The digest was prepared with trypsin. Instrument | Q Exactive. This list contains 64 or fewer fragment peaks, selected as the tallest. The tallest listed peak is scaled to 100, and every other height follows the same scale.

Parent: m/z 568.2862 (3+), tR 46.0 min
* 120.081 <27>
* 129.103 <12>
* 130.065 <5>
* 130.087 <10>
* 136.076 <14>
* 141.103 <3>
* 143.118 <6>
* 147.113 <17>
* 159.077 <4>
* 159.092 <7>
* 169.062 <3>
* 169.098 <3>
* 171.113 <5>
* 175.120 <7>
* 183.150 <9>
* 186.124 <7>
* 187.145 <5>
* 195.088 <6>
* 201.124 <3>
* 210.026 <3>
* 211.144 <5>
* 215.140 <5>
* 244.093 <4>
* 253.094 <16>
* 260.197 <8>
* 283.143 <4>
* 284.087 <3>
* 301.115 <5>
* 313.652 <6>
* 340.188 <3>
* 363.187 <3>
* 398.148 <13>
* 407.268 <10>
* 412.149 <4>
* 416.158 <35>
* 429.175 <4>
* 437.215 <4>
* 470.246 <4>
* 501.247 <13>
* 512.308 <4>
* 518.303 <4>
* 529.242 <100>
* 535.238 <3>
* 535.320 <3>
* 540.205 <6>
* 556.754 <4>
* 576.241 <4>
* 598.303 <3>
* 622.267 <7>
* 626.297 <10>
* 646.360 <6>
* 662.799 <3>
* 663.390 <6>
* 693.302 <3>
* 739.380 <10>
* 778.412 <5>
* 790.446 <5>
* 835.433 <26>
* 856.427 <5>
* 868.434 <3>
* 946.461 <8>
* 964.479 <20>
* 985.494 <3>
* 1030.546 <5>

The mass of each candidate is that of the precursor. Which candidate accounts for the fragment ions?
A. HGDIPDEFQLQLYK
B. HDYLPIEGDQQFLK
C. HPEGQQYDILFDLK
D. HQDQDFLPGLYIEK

Answer: B

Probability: 99%
Peaks accounted for: 147.113 [y1 +K], 260.197 [y2 +L], 407.268 [y3 +F], 535.320 [y4 +Q], 663.390 [y5 +Q], 778.412 [y6 +D], 835.433 [y7 +G], 964.479 [y8 +E], 253.094 [b2 +HD], 416.158 [b3 +Y], 529.242 [b4 +L], 626.297 [b5 +P], 313.652 [b5++], 739.380 [b6 +I], 129.103 [y1-H2O], 130.087 [y1-NH3], 518.303 [y4-NH3], 646.360 [y5-NH3], 946.461 [y8-H2O], 398.148 [b3-H2O], 501.247 [a4], 598.303 [a5], 183.150 [internal LP-CO], 211.144 [internal LP], 244.093 [internal DQ], 301.115 [internal GDQ], 340.188 [internal PIE], 429.175 [internal GDQQ], 120.081 [imm F], 136.076 [imm Y]